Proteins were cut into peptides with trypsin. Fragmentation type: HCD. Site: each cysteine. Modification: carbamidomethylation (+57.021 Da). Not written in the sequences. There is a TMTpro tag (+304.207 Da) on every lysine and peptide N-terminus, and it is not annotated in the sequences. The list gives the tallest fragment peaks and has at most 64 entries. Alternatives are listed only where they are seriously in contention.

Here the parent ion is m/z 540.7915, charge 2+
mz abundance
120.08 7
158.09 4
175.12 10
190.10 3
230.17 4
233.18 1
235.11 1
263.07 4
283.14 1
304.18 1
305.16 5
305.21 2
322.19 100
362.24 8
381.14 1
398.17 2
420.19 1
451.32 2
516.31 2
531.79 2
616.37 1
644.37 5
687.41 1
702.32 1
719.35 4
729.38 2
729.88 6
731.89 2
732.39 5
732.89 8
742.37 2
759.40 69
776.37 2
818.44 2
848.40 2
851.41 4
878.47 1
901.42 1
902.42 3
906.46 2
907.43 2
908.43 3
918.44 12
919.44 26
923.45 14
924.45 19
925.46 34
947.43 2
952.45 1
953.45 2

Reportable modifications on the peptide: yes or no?
Nope.

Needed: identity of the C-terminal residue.
R (arginine).

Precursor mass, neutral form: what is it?
1079.568 Da, obtained as 2 × (m/z − 1.00728).

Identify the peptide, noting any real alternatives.
GPGQDFR
P(correct): 0.95
Competing matches: -

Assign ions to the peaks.
* 120.08 = imm. F
* 158.09 = y1-NH3
* 175.12 = y1
* 283.14 = y4²⁺
* 304.18 = y2-H2O
* 305.16 = y2-NH3
* 305.21 = cleaved tag
* 322.19 = y2
* 362.24 = b1
* 398.17 = int PGQD
* 420.19 = y3-NH3
* 516.31 = b3
* 531.79 = parent-H2O²⁺
* 616.37 = a4
* 644.37 = b4
* 702.32 = y6-NH3
* 719.35 = y6
* 742.37 = b5-NH3
* 759.40 = b5
* 878.47 = a6
* 906.46 = b6

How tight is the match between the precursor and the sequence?
The error is 0.0 ppm, given a calculated m/z of 540.7915.